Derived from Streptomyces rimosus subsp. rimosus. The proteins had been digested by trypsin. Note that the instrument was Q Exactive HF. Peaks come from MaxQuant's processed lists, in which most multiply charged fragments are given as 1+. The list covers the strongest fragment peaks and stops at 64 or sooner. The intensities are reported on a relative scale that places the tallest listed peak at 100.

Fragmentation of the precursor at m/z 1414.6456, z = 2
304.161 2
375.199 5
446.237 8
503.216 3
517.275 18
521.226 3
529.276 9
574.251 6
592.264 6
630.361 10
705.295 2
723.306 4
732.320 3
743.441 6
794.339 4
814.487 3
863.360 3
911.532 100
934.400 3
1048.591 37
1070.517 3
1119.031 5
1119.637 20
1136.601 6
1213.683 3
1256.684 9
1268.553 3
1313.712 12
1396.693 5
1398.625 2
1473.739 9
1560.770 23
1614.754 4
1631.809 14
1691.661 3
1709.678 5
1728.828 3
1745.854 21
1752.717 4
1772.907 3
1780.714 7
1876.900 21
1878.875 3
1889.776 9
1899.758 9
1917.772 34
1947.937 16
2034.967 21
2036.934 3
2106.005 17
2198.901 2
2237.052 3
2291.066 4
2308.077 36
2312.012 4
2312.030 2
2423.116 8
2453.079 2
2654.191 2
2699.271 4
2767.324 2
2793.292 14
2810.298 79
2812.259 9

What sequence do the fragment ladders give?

Neutral mass 2827.277 Da (precursor m/z 1414.6456, 2+).

Stepping through the y ions from the C-terminus, beginning from water plus a proton (19.018):
y2 304.161: +285.143 = a gap that may be E + R, or V + W (this step gives no order)
y3 375.199: +71.038 = A
y4 446.237: +71.038 = A
y5 517.275: +71.038 = A
y6 630.361: +113.086 = L/I
y7 743.441: +113.080 = L/I
y8 814.487: +71.046 = A
y9 911.532: +97.045 = P
y10 1048.591: +137.059 = H
y11 1119.637: +71.046 = A
y12 1256.684: +137.047 = H
y13 1313.712: +57.028 = G
y14 1473.739: +160.027 = C(+57.02)
y15 1560.770: +87.031 = S
y16 1631.809: +71.039 = A
y17 1745.854: +114.045 = N
y18 1876.900: +131.046 = M
y19 1947.937: +71.037 = A
y20 2034.967: +87.030 = S
y21 2106.005: +71.038 = A
y22 2237.052: +131.047 = M
y23 2308.077: +71.025 = A
y24 2423.116: +115.039 = D
y26 2699.271: +276.155 = a gap that may be L/I + Y (this step gives no order)
Whole peptide (MH+) minus the last y ion: 129.01 = E

b ions: N-terminus first, starting mass one proton (1.007):
b? 521.226: +520.219 = a gap (residues unknown)
b? 592.264: +71.038 = A
b? 723.306: +131.042 = M
b? 794.339: +71.033 = A
b? 1709.678: +915.339 = a gap (residues unknown)
b? 1780.714: +71.036 = A
b? 1917.772: +137.058 = H
b? 2312.030: +394.258 = a gap (residues unknown)
b? 2654.191: +342.161 = a gap that may be R + W (this step gives no order)
Remainder from the last b ion to MH+ minus water: 156.08 = R

Joining the ladders at b 2654.191 and y 304.161: 129.06 = E

These steps get as far as E(276.155 Da)DAMASAMNASC[Carbamidomethyl]GHAHPALLAAAER, leaving the gaps open. Each L may be isoleucine.

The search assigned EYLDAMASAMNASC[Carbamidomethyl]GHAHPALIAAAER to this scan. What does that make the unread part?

YL weighs 276.147, for the gap of 276.155.
The whole peptide comes to 2827.284 Da, against 2827.277 measured.

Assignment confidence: 99%
Peak labels:
* 304.161 = y2
* 375.199 = y3
* 446.237 = y4
* 517.275 = y5
* 630.361 = y6
* 743.441 = y7
* 814.487 = y8
* 911.532 = y9
* 1048.591 = y10
* 1119.637 = y11
* 1256.684 = y12
* 1313.712 = y13
* 1473.739 = y14
* 1560.770 = y15
* 1631.809 = y16
* 1745.854 = y17
* 1876.900 = y18
* 1947.937 = y19
* 2034.967 = y20
* 2106.005 = y21
* 2237.052 = y22
* 1119.031 = y22^2
* 2308.077 = y23
* 2423.116 = y24
* 2699.271 = y26
* 521.226 = b4
* 592.264 = b5
* 723.306 = b6
* 794.339 = b7
* 1709.678 = b16
* 1780.714 = b17
* 1917.772 = b18
* 2312.030 = b22
* 2654.191 = b26
* 1728.828 = y17-NH3
* 2291.066 = y23-NH3
* 503.216 = b4-H2O
* 574.251 = b5-H2O
* 705.295 = b6-H2O
* 863.360 = b8-H2O
* 934.400 = b9-H2O
* 1691.661 = b16-H2O
* 1899.758 = b18-H2O
* 1752.717 = a17
* 1889.776 = a18